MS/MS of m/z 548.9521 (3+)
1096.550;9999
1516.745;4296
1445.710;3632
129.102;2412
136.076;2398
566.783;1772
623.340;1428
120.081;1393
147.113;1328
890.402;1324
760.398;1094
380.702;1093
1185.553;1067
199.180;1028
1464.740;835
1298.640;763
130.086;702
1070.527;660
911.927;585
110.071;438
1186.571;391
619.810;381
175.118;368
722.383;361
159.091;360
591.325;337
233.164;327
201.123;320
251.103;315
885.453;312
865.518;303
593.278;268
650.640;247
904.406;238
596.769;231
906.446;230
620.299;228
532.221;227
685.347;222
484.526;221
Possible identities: {"KAFLDFYHSFLEK": 0.99}
Error: -0.2 ppm
Explained intensity: 55%
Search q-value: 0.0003
Protein match: Rho guanine nucleotide exchange factor 1 (ARHGEF1, Q92888)
Organism: Homo sapiens
Measured neutral mass: 1643.834 Da
Order not shown by the fragments: S9-L11
Assigned peaks: imm H = 110.071, imm F = 120.081, y1-H2O+ = 129.102, y1-NH3+ = 130.086, imm Y = 136.076, y1+ = 147.113, y6++ = 380.702, y9++ = 593.278, b10-NH3++ = 620.299, y5+ = 623.340, b11++ = 685.347, b6+ = 722.383, y6+ = 760.398, b7+ = 885.453, y8+ = 1070.527, y9+ = 1185.553, y10+ = 1298.640, y11+ = 1445.710, y12+ = 1516.745

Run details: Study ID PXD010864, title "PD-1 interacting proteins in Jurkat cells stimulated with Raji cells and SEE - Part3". The sample was prepared from Homo sapiens. Recorded for this sample: strain: Jurkat T cells with Raji B cells; material: cell lysate; extract: Strep-Tactin affinity purification of PD-1 complexes. The digesting enzyme was trypsin. Data acquired on Orbitrap Fusion Lumos. Fragment peaks have been charge-reduced to 1+ wherever their charge could be determined.